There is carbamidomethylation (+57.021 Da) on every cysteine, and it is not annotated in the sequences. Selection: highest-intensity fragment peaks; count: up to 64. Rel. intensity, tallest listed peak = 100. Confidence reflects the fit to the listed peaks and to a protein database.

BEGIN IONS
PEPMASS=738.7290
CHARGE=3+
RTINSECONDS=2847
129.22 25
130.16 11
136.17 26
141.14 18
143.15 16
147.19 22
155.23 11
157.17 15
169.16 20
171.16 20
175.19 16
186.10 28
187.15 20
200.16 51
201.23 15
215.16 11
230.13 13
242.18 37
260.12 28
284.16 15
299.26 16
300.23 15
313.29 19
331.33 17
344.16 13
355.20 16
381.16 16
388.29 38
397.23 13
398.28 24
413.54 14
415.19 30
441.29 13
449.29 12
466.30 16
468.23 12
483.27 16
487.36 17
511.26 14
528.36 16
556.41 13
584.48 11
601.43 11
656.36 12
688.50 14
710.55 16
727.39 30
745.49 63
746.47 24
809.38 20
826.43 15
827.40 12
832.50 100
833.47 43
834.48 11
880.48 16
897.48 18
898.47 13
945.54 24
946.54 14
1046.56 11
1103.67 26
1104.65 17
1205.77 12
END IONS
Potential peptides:
* ANNDIQAVALTGTLSGSNVGALK (99%)
Elemental formula: C93H160N28O34
Error: -0.0 ppm
Bond coverage: 19 of 22
Stretches of unproven order: A1-N2, N3-D4, L10-T11
Assignments:
832.50: y9
745.49: y8
833.47: y9 M+1
388.29: y4
242.18: y2-H2O
415.19: b4
727.39: b7
186.10: b2
260.12: y2
1103.67: y12
746.47: y8 M+1
945.54: y10
147.19: y1
809.38: b8-NH3
313.29: y3-H2O
897.48: b9
1104.65: y12 M+1
487.36: y5
331.33: y3
880.48: b9-NH3
528.36: b5
826.43: b8
688.50: y7
511.26: b5-NH3
946.54: y10 M+1
898.47: b9 M+1
556.41: b11^2
656.36: b6
1046.56: y11
601.43: y6

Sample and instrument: The sample was obtained from Flavobacterium sp. 316. Conditions of this sample: strain: DSM2064 (UW101); treatment: phosphate replete; dose: 1.4 mM KH2PO4; medium: Minimal A medium with glucose. enzyme=trypsin. Instrument = Orbitrap Fusion ETD. The fragment scans are low resolution (about ±0.5 m/z).